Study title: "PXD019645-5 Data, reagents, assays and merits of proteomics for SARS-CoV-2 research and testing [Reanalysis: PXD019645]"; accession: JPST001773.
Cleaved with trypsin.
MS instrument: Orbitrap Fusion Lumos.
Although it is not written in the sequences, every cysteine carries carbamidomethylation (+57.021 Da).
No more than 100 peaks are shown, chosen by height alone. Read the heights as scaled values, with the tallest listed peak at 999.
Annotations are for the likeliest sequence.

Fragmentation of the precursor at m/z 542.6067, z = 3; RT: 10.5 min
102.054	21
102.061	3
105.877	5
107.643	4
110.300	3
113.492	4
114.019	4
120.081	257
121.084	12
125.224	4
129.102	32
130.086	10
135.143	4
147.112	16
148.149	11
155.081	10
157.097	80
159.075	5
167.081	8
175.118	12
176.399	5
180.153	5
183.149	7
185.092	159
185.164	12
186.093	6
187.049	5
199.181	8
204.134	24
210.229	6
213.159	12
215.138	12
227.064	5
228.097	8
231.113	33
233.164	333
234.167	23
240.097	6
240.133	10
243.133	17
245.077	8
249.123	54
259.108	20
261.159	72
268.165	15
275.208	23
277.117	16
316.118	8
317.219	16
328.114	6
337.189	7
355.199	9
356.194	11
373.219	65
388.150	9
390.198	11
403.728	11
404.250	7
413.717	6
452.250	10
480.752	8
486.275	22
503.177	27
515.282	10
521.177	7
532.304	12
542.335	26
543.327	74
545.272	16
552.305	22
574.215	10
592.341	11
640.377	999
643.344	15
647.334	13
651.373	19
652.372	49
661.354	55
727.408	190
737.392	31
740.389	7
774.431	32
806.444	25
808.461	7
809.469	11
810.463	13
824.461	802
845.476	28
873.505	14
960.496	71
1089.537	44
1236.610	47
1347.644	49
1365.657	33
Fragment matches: 102.054 is immonium E; 120.081 is immonium F; 121.084 is immonium F 13C; 129.102 is y1-H2O; 130.086 is y1-NH3; 147.112 is y1; 233.164 is a2; 234.167 is a2 13C; 261.159 is b2; 275.208 is y2; 390.198 is b3; 404.250 is y3; 480.752 is y8^2+; 515.282 is y4-NH3; 532.304 is y4; 545.272 is y9^2+; 643.344 is y5-H2O; 661.354 is y5; 774.431 is y6; 845.476 is y7; 960.496 is y8; 1089.537 is y9; 1236.610 is y10; 1347.644 is y11-H2O; 1365.657 is y11
Interpretation: FIEFEDALEQEKK - firm
PTMs: none
Monoisotopic mass: 1624.7985 Da
Error: -0.1 ppm
Bonds covered: 11 of 12
Order not shown by the fragments: F1-I2